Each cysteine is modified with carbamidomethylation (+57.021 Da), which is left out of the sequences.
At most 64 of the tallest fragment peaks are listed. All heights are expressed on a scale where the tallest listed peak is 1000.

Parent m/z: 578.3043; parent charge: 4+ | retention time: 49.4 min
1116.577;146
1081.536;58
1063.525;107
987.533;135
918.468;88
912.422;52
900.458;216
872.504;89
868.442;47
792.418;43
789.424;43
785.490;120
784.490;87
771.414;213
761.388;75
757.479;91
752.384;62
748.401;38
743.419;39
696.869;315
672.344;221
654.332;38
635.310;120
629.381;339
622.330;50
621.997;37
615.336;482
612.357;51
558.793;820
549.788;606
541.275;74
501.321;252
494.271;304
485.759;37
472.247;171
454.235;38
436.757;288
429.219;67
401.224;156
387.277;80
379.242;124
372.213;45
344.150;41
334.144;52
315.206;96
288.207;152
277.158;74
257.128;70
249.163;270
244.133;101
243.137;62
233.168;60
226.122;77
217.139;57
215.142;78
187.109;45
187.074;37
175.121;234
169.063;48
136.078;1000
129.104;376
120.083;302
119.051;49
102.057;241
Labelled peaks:
- 102.057: a1
- 120.083: imm F
- 136.078: imm Y
- 169.063: b2-H2O
- 175.121: y1
- 187.074: b2
- 215.142: int(IE-CO)
- 243.137: int(IE)
- 244.133: int(KD)
- 249.163: int(YI-CO)
- 277.158: int(YI)
- 288.207: y2
- 334.144: b3
- 344.150: int(DVE)
- 379.242: y6^2
- 387.277: y3
- 429.219: b4-H2O
- 436.757: y7^2
- 472.247: int(KDVE)
- 485.759: y8-NH3^2
- 494.271: y8^2
- 501.321: y4
- 541.275: b9^2
- 549.788: y9-H2O^2
- 558.793: y9^2
- 612.357: y5-NH3
- 615.336: y10^2
- 621.997: y15^3
- 622.330: y15^3 iso1
- 629.381: y5
- 672.344: b6-H2O
- 696.869: y11^2
- 752.384: y12-H2O^2
- 757.479: y6
- 761.388: y12^2
- 771.414: b7-H2O
- 789.424: b7
- 868.442: y14^2
- 872.504: y7
- 900.458: b8-H2O
- 918.468: b8
- 987.533: y8
- 1063.525: b9-H2O
- 1081.536: b9
- 1116.577: y9
Peptide call: EGFIKDVEYIEDDKQNVIR
Confidence in the match: firm
Other contenders: n/a
Mods: none | Chemical formula: C102H160N26O35 | Calculated monoisotopic mass: 2309.1539 Da | Mass error: +14.8 ppm | Explained intensity: 84% | Organism: Carnobacterium maltaromaticum | Observed mass: 2309.188 Da

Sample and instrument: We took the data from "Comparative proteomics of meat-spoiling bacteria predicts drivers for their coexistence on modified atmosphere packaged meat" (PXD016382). Experimental condition: material: bacterial cells; medium: meat simulation medium; time: exponential growth phase. Cleavage enzyme: trypsin. Instrument and fragmentation method: Q Exactive HF-X, HCD.